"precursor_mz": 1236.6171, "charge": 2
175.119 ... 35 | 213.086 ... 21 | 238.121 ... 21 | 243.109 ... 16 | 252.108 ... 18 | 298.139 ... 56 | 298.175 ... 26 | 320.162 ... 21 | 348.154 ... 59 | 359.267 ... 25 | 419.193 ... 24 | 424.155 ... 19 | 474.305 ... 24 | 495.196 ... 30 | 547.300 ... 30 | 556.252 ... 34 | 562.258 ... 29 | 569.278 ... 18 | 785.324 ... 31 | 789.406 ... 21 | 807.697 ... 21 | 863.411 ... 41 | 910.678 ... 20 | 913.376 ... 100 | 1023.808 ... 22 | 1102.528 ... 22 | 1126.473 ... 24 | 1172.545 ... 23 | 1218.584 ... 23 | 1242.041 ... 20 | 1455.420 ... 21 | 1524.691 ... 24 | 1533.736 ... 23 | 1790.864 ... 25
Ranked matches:
- (+42.01)-AAYAHNDGAPDISQAFQNTVLVK (90%)
Monoisotopic mass: 2471.2081 Da
Mass error: +4.7 ppm
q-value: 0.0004
Protein: Uncharacterized protein (CHLRE_13g573500v5, A8HSW0)
Location: 2-24
Peak labels: 320.162 a3 | 348.154 b3 | 359.267 y3 | 419.193 b4 | 424.155 int. HNDG | 556.252 b5 | 785.324 b7 | 913.376 b9 | 1524.691 b15

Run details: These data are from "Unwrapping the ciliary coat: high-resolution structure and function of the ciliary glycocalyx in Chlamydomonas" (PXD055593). Biological source: Chlamydomonas reinhardtii. Recorded for this sample: strain: M32; genotype: wild type; material: isolated cilia. Peptides were produced with trypsin as the protease. The mass spectrometer used was Q Exactive HF, with HCD as the fragmentation method.